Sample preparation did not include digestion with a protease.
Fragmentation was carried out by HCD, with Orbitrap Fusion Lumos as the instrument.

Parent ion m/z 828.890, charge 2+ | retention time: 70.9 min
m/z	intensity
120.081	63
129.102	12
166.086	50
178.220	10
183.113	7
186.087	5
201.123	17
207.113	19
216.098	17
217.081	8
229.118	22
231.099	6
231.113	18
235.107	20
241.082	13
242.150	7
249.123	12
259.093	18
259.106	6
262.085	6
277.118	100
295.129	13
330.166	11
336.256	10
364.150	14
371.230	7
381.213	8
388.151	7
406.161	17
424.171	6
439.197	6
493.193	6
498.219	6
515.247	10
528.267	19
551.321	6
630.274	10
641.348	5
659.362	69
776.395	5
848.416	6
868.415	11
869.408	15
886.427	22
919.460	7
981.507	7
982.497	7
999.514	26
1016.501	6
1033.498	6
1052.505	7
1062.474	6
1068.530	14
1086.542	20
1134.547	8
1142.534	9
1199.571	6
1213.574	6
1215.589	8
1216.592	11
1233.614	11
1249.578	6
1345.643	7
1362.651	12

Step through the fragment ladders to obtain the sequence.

Precursor (2+) at m/z 828.890: neutral mass 1655.765 Da.

y ions, from the C-terminus, starting at water plus a proton (19.018):
y1 166.086: +147.068 = F
y2 295.129: +129.043 = E
y3 424.171: +129.042 = E
y 1142.534: +718.363 = residues not identified by this step
y 1213.574: +71.040 = A
The last y ion falls 443.20 short of MH+, which corresponds to residues not identified by this step

Reading the b ions from the N-terminus, with a proton (1.007) as the start:
b2 229.118: +228.111 = a gap (could be D + L/I, or E + V, or M + P, in either order)
b3 330.166: +101.048 = T
b5 515.247: +185.081 = a gap (could be A + N, or G + Q, in either order)
b6 630.274: +115.027 = D
b8 886.427: +256.153 = a gap (could be K + Q, in either order)
b9 999.514: +113.087 = L/I
b10 1086.542: +87.028 = S
b11 1233.614: +147.072 = F
b12 1362.651: +129.037 = E
Taking water and the last b ion from MH+ leaves 276.11 = a gap (could be E + F, in either order)

Between the cleavages of b 330.166 and y 1213.574, by the precursor mass: 114.04 = N

Result: (228.111 Da)TNAD(256.153 Da)LSFEEF, incomplete where a mass is shown. Leu and Ile weigh the same, so both are written L.

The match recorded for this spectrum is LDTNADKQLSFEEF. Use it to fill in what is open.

Gap 228.111 -> LD (228.111)
Gap 256.153 -> KQ (256.154)
Whole peptide: calculated 1655.768 Da, measured 1655.765.

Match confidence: 99%
Fragment annotation:
y1: 166.086
y2: 295.129
y3: 424.171
y9: 1142.534
y10: 1213.574
b2: 229.118
b3: 330.166
b5: 515.247
b6: 630.274
b8: 886.427
b9: 999.514
b10: 1086.542
b11: 1233.614
b12: 1362.651
y2-H2O: 277.118
y3-H2O: 406.161
b5-NH3: 498.219
b8-H2O: 868.415
b8-NH3: 869.408
b9-H2O: 981.507
b10-H2O: 1068.530
b11-H2O: 1215.589
b11-NH3: 1216.592
a2: 201.123
NA internal: 186.087
SF-CO internal: 207.113
TN internal: 216.098
DT internal: 217.081
EE-CO internal: 231.099
SF internal: 235.107
EE-H2O internal: 241.082
QL internal: 242.150
EE internal: 259.093
SFE internal: 364.150
SFEE internal: 493.193
immonium F: 120.081